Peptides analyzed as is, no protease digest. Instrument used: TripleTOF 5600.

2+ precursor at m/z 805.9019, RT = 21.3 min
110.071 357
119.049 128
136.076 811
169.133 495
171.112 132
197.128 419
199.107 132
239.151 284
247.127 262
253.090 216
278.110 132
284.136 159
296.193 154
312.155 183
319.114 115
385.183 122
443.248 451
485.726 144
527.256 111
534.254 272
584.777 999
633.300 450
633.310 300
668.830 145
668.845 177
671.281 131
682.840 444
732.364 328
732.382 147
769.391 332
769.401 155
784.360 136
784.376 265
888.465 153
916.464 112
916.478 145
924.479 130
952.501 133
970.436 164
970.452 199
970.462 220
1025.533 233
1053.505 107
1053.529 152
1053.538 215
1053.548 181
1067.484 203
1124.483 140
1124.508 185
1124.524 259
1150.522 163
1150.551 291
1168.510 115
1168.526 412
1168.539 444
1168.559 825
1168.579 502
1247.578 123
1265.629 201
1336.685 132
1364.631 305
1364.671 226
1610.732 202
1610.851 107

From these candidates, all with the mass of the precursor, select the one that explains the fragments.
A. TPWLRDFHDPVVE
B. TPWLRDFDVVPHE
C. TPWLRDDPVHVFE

A

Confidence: near certain
Peak identities: {"247.127": "y2", "443.248": "y4", "199.107": "b2", "385.183": "b3", "769.401": "b6", "916.464": "b7", "1053.529": "b8", "1168.559": "b9", "584.777": "b9++", "1265.629": "b10", "633.310": "b10++", "1364.671": "b11", "682.840": "b11++", "732.382": "b12++", "1150.551": "b9-H2O", "1247.578": "b10-H2O", "171.112": "a2", "888.465": "a7", "1025.533": "a8", "1336.685": "a11", "312.155": "DPV internal", "110.071": "immonium H"}